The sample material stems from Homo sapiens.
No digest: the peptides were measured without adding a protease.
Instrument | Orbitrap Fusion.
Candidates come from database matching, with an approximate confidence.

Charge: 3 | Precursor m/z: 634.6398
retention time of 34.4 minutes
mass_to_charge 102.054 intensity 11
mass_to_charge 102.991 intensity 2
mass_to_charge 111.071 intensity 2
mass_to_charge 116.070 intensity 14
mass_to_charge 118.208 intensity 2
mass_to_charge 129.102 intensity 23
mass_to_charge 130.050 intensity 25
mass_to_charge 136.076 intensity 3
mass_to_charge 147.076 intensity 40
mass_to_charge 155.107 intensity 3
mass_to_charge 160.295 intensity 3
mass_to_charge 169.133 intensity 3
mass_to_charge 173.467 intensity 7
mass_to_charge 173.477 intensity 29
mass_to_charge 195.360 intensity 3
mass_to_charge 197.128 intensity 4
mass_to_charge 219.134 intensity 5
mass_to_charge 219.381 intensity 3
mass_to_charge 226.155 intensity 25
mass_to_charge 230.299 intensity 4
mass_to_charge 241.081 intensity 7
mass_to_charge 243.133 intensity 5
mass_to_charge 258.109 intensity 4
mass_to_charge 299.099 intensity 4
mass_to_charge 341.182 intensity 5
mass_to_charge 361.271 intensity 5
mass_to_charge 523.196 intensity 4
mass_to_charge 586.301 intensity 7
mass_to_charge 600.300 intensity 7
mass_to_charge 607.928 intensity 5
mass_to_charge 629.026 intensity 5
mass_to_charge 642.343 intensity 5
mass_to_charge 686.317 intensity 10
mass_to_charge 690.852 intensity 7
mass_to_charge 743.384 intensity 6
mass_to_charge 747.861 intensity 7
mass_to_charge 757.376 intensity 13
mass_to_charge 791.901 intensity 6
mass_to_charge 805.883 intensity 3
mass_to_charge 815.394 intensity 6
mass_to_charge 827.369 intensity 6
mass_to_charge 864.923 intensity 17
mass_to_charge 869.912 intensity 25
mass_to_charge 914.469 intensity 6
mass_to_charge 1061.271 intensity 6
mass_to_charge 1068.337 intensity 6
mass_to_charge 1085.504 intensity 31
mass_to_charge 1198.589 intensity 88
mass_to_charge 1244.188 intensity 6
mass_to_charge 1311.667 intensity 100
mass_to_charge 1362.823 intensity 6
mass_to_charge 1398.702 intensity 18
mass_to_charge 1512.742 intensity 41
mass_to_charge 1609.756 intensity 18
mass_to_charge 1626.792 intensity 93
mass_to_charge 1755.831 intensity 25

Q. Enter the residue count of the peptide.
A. A total of 16 residues.

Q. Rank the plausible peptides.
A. KPVMDDQRDLISNNEQ (almost certain)

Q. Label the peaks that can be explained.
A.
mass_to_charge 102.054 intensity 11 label imm(E)
mass_to_charge 102.991 intensity 2 label ?
mass_to_charge 111.071 intensity 2 label ?
mass_to_charge 116.070 intensity 14 label ?
mass_to_charge 118.208 intensity 2 label ?
mass_to_charge 129.102 intensity 23 label ?
mass_to_charge 130.050 intensity 25 label y1-NH3
mass_to_charge 136.076 intensity 3 label ?
mass_to_charge 147.076 intensity 40 label y1
mass_to_charge 155.107 intensity 3 label ?
mass_to_charge 160.295 intensity 3 label ?
mass_to_charge 169.133 intensity 3 label int(PV-CO)
mass_to_charge 173.467 intensity 7 label ?
mass_to_charge 173.477 intensity 29 label ?
mass_to_charge 195.360 intensity 3 label ?
mass_to_charge 197.128 intensity 4 label int(PV)
mass_to_charge 219.134 intensity 5 label ?
mass_to_charge 219.381 intensity 3 label ?
mass_to_charge 226.155 intensity 25 label b2
mass_to_charge 230.299 intensity 4 label ?
mass_to_charge 241.081 intensity 7 label ?
mass_to_charge 243.133 intensity 5 label ?
mass_to_charge 258.109 intensity 4 label y2-H2O
mass_to_charge 299.099 intensity 4 label ?
mass_to_charge 341.182 intensity 5 label ?
mass_to_charge 361.271 intensity 5 label ?
mass_to_charge 523.196 intensity 4 label ?
mass_to_charge 586.301 intensity 7 label ?
mass_to_charge 600.300 intensity 7 label ?
mass_to_charge 607.928 intensity 5 label ?
mass_to_charge 629.026 intensity 5 label ?
mass_to_charge 642.343 intensity 5 label ?
mass_to_charge 686.317 intensity 10 label b6
mass_to_charge 690.852 intensity 7 label b12-H2O 2+
mass_to_charge 743.384 intensity 6 label ?
mass_to_charge 747.861 intensity 7 label ?
mass_to_charge 757.376 intensity 13 label ?
mass_to_charge 791.901 intensity 6 label ?
mass_to_charge 805.883 intensity 3 label ?
mass_to_charge 815.394 intensity 6 label ?
mass_to_charge 827.369 intensity 6 label ?
mass_to_charge 864.923 intensity 17 label ?
mass_to_charge 869.912 intensity 25 label b15-NH3 2+
mass_to_charge 914.469 intensity 6 label ?
mass_to_charge 1061.271 intensity 6 label ?
mass_to_charge 1068.337 intensity 6 label ?
mass_to_charge 1085.504 intensity 31 label b9
mass_to_charge 1198.589 intensity 88 label b10
mass_to_charge 1244.188 intensity 6 label ?
mass_to_charge 1311.667 intensity 100 label b11
mass_to_charge 1362.823 intensity 6 label ?
mass_to_charge 1398.702 intensity 18 label b12
mass_to_charge 1512.742 intensity 41 label b13
mass_to_charge 1609.756 intensity 18 label b14-NH3
mass_to_charge 1626.792 intensity 93 label b14
mass_to_charge 1755.831 intensity 25 label b15